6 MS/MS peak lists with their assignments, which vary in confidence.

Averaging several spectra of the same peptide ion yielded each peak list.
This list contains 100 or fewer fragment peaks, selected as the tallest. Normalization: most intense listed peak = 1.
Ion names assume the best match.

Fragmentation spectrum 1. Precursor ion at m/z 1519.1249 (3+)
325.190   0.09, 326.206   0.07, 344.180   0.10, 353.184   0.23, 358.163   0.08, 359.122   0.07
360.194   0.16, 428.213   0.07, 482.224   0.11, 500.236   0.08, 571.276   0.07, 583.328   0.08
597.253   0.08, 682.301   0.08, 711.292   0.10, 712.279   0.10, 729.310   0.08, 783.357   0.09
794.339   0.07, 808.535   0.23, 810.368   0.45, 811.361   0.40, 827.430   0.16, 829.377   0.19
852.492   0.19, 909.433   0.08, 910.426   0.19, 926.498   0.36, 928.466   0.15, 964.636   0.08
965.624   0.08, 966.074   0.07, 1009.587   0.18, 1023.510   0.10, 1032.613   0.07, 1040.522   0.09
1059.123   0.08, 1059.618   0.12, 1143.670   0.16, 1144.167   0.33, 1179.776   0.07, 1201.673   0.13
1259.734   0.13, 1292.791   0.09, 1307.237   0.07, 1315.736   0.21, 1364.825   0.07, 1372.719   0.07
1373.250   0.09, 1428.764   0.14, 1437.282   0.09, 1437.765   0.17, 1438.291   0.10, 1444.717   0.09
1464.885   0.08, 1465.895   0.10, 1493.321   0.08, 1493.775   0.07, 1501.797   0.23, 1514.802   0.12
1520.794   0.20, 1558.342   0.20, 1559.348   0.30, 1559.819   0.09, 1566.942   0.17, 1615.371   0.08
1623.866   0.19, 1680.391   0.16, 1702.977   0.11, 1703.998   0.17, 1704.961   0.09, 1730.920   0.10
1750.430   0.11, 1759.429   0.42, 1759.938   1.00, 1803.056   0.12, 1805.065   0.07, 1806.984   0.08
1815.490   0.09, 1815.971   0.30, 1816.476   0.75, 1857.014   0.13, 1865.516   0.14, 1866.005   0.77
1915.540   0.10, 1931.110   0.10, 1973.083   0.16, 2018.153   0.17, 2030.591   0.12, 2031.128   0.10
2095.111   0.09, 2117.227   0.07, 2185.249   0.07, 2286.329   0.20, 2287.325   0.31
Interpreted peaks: y34-17^2 2nd isotope at 1816.476; b7 at 810.368; b7 isotope at 811.361; y22^2 at 1144.167; y22 at 2287.325; y34-17^2 isotope at 1815.971; b3 at 353.184; y7 at 808.535; y28^2 at 1501.797; y25^2 at 1315.736; y29^2 at 1558.342; y15^2 at 852.492; y19^2 at 1009.587; y19 at 2018.153; y27^2 isotope at 1437.765; y14 at 1566.942; y15 at 1703.998; y27-17^2 at 1428.764; y23^2 at 1201.673; y20^2 isotope at 1059.618; y16 at 1803.056; b4 at 482.224; y13 at 1465.895; y27^2 2nd isotope at 1438.291; y18 at 1931.110; b6 at 711.292; y34-17^2 at 1815.490; y26^2 at 1373.250; y27^2 at 1437.282; a3 at 325.190; y28-17^2 at 1493.321; y8 at 964.636; b5 at 597.253; b8 at 909.433; y8 isotope at 965.624; int LED at 358.163; y20^2 at 1059.123; y25-17^2 at 1307.237; int EDN at 359.122; int DNVV at 428.213; y18^2 at 966.074; y12 at 1364.825; y20 at 2117.227
Proposed peptide: E(-18.01)QLEDNVVLGTLM(+15.99)LEQDEVDGLVSGAVHTTAN(+0.98)TIRPPLQLIK
Probability: 0.99
Could also be: none close
Intensity explained: 47%
Cleavages seen: 23 of 41
Source protein: Phosphate acetyltransferase (pta, P0A9M8)

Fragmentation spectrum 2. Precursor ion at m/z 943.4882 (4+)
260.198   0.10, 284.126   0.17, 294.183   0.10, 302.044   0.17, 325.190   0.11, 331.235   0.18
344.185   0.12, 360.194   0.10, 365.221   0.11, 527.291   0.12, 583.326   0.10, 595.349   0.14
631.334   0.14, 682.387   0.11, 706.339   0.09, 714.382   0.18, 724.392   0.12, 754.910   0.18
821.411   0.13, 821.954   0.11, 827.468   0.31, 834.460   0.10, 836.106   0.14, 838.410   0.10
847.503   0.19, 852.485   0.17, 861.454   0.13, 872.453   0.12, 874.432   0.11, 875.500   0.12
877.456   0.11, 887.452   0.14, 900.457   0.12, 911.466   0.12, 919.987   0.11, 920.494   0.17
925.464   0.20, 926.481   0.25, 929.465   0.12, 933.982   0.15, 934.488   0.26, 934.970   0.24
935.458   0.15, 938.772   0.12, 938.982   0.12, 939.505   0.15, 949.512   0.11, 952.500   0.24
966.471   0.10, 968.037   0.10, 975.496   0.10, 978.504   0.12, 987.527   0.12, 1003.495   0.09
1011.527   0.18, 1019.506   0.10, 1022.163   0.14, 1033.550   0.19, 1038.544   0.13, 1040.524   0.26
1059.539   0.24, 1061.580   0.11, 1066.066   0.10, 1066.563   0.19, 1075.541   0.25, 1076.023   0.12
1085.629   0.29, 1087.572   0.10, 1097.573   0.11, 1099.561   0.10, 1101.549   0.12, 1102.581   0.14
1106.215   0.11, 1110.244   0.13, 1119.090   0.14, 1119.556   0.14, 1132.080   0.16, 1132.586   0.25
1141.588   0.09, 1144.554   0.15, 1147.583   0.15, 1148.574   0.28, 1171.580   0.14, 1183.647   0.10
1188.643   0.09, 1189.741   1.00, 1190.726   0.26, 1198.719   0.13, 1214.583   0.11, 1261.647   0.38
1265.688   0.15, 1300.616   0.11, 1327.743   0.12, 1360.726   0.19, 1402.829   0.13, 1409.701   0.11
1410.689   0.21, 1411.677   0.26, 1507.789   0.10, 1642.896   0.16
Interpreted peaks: y11 at 1261.647; y10 at 1148.574; b20^2 at 1040.524; b18^2 at 934.488; b22^2 at 1132.586; y30^3 at 1059.539; y17^2 at 952.500; b18-18^2 at 925.464; y9 at 1033.550; y20^2 isotope at 1066.563; y12 at 1360.726; y3 at 331.235; int PDA at 284.126; b32^3 at 1147.583; y33^4 at 887.452; b5 at 595.349; y11^2 at 631.334; b7-18 at 821.411; y26^3 at 911.466; precursor-18^4 at 938.982; b6 at 724.392; int GGLP at 325.190; y13 at 1507.789; y2 at 260.198; b28^3 at 975.496; y20^2 at 1066.066
Proposed peptide: E(-18.01)LEKLEN(+0.98)SLGGIKDMGGLPDALFVIDADHEHIAIK
Probability: 0.90
Could also be: none close
Intensity explained: 29%
Cleavages seen: 15 of 34
Source protein: Small ribosomal subunit protein uS2 (rpsB, P0A7V0)

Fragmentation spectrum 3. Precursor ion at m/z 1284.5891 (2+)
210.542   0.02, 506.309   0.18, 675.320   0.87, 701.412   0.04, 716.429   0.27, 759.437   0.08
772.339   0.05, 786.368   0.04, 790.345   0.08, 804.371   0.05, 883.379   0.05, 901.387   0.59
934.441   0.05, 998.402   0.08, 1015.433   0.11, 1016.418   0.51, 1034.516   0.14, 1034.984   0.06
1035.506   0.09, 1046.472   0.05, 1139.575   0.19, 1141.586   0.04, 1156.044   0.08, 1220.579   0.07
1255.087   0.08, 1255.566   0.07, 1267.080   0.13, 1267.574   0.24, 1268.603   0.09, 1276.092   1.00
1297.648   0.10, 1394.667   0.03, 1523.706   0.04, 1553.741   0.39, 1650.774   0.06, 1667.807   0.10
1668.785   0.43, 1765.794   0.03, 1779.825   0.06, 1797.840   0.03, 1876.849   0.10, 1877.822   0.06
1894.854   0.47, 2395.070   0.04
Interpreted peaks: precursor-17^2 at 1276.092; y5 at 675.320; b7 at 901.387; y15-17 at 1894.854; y12 at 1553.741; b8 at 1015.433; y13 at 1667.807; b15-17 at 1876.849; y6 at 790.345; b8-17 at 998.402; b15-17 isotope at 1877.822; b13 at 1650.774; b7-18 at 883.379; y6-18 at 772.339; y8 at 1046.472; b6 at 786.368; y14-17 at 1765.794
Proposed peptide: EELEREN(+0.98)NHLKEQQN(+0.98)GWQER
Probability: 0.65
Could also be: EELEREN(+0.98)N(+0.98)HLKEQQNGWQER - 0.15; EELERENN(+0.98)HLKEQQN(+0.98)GWQER - 0.10
The doubt is over which residue is modified.
Source protein: Cell division protein ZapB (zapB, P0AF36)

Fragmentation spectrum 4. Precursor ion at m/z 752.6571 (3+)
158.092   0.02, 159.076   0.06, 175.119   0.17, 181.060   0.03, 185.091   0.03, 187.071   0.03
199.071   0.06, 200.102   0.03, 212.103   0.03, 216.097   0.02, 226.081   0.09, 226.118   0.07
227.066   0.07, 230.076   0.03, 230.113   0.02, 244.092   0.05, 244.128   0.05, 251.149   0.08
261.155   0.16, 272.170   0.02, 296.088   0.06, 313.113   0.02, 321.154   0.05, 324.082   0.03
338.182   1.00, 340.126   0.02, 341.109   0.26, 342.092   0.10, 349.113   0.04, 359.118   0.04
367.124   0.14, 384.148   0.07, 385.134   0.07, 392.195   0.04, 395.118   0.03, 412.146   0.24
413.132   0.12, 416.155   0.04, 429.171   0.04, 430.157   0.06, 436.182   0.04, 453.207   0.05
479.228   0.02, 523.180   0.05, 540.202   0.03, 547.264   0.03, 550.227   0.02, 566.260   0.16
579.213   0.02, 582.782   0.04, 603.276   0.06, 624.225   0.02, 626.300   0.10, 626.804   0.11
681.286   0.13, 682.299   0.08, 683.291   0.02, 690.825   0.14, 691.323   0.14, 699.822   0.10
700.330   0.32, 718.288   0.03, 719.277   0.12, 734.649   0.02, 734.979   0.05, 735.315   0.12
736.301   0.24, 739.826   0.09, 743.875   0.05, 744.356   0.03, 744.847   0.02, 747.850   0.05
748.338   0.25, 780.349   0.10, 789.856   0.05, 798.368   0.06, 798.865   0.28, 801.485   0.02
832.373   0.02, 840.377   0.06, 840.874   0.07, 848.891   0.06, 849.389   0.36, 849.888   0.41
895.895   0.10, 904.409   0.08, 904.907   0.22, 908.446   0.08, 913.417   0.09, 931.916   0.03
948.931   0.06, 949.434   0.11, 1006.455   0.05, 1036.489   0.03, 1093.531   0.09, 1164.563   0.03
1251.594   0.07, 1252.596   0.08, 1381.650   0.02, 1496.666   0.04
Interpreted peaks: y16^2 isotope at 849.888; y16^2 at 849.389; y15^2 at 798.865; b3-18 at 341.109; y14^2 at 748.338; b4-18 at 412.146; y17-18^2 at 904.907; y2 at 261.155; y5 at 566.260; y13^2 isotope at 691.323; y13^2 at 690.825; y6 at 681.286; b4-17 at 413.132; y18^2 at 949.434; y12^2 isotope at 626.804; y12^2 at 626.300; b3-17 at 342.092; y7 at 780.349; b2-18 at 226.081; y10 at 1093.531; y14-17^2 at 739.826; y8 at 908.446; y13-17^2 at 682.299; y12 isotope at 1252.596; y16-17^2 at 840.874; y12 at 1251.594; b2-17 at 227.066; int SA at 159.076; y16-18^2 at 840.377; b4 at 430.157; b2 at 244.092; y2-17 at 244.128; y15-18^2 at 789.856; b3 at 359.118; y3 at 392.195; y11^2 at 582.782; int N(+0.98)A at 187.071; y10^2 at 547.264; y9 at 1036.489; int NN(+0.98) at 230.076; y11 at 1164.563; y4 at 479.228; a2 at 216.097
Proposed peptide: ENN(+0.98)AQ(+0.98)TTN(+0.98)ESAGQKVDSSMNK
Probability: 0.65
Could also be: EN(+0.98)N(+0.98)AQTTN(+0.98)ESAGQKVDSSMNK - 0.20; EN(+0.98)NAQ(+0.98)TTN(+0.98)ESAGQKVDSSMNK - 0.15
The doubt is over which residue is modified.
Source protein: Osmotically-inducible protein Y (osmY, P0AFH8)

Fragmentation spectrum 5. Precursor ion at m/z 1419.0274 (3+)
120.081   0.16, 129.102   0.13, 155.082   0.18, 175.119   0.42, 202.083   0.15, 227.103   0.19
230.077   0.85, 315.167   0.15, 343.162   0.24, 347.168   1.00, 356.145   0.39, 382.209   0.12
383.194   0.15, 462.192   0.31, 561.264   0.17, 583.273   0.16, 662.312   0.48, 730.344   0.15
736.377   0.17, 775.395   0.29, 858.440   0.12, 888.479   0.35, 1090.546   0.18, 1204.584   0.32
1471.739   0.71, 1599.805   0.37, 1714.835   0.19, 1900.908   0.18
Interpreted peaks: y3 at 347.168; b2 at 230.077; y14 at 1471.739; y6 at 662.312; y1 at 175.119; int PEE at 356.145; y16 at 1599.805; y8 at 888.479; y11 at 1204.584; y4 at 462.192; y7 at 775.395; b3 at 343.162; y17 at 1714.835; int PE at 227.103; y10 at 1090.546; int PG at 155.082; y5 at 561.264; y14^2 at 736.377; int PEELN at 583.273; immonium F at 120.081; a2 at 202.083; int PEELNF at 730.344; a3 at 315.167; int PVAD at 383.194; int PGIN at 382.209
Proposed peptide: DNLPEELNFKPVADAIFN(+0.98)GGLVGEN(+0.98)GAPGINSDIITVDGDR
Probability: 0.75
Could also be: DNLPEELN(+0.98)FKPVADAIFNGGLVGEN(+0.98)GAPGINSDIITVDGDR - 0.15
The doubt is over which residue is modified.
Source protein: Periplasmic chaperone PpiD (ppiD, P0ADY1)

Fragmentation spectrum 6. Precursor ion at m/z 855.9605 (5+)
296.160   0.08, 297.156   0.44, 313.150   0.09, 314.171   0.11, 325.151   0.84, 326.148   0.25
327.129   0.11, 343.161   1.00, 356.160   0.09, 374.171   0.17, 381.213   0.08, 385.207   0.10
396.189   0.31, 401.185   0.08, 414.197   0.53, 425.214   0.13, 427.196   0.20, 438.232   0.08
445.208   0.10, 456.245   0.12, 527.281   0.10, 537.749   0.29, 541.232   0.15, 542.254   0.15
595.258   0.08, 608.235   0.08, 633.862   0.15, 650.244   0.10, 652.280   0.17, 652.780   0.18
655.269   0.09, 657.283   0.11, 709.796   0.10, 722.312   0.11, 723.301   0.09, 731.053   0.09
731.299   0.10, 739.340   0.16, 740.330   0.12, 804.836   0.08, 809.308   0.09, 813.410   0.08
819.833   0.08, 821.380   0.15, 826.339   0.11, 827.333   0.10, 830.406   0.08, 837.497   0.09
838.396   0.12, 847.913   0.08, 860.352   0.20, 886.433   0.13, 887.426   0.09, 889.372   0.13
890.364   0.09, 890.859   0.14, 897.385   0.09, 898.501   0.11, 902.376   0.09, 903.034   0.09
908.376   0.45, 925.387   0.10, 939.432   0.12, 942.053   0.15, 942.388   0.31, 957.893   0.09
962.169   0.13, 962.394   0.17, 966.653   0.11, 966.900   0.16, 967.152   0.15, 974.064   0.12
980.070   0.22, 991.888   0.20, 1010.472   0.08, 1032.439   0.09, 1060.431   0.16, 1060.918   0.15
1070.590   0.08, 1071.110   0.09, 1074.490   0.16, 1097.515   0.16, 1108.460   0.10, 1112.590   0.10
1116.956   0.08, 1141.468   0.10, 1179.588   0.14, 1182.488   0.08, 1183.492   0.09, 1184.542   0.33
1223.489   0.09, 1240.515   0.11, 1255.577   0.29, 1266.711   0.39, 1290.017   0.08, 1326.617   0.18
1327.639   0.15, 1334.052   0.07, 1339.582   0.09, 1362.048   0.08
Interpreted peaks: b3 at 343.161; b3-18 at 325.151; b4 at 414.197; y26^3 at 908.376; b4-18 at 396.189; y27^3 isotope at 942.388; y9^2 at 537.749; int PNN at 326.148; y28^3 at 980.070; y18^2 at 991.888; y24^3 at 860.352; y11^2 isotope at 652.780; y11^2 at 652.280; y9 at 1074.490; y19^2 at 1060.431; b7 at 739.340; y4 at 542.254; y19^2 isotope at 1060.918; b8-17 at 821.380; y27^3 at 942.053; y16^2 at 890.859; y7 at 886.433; y25^3 at 889.372; int PNNV at 425.214; b8 at 838.396; b7-17 at 722.312; y5 at 657.283; y12^2 at 709.796; y32^3 at 1108.460; b11 isotope at 1183.492; y7 isotope at 887.426; y24^2 at 1290.017; b11 at 1182.488; y26^2 at 1362.048; y10^2 at 595.258; y20^2 at 1116.956
Proposed peptide: ENVAPNNVDNN(+0.98)GVNTGSGGTMLHSDGSSMN(+0.98)NDGMTKDEEHK
Probability: 0.30
Could also be: ENVAPNNVDNN(+0.98)GVNTGSGGTMLHSDGSSMNN(+0.98)DGMTKDEEHK - 0.20; ENVAPNN(+0.98)VDNNGVNTGSGGTMLHSDGSSMN(+0.98)NDGMTKDEEHK - 0.10; ENVAPNNVDNNGVN(+0.98)TGSGGTMLHSDGSSMN(+0.98)NDGMTKDEEHK - 0.05
The doubt is over which residue is modified.

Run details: The biological source of the sample is Escherichia coli. Peptides were fragmented with HCD.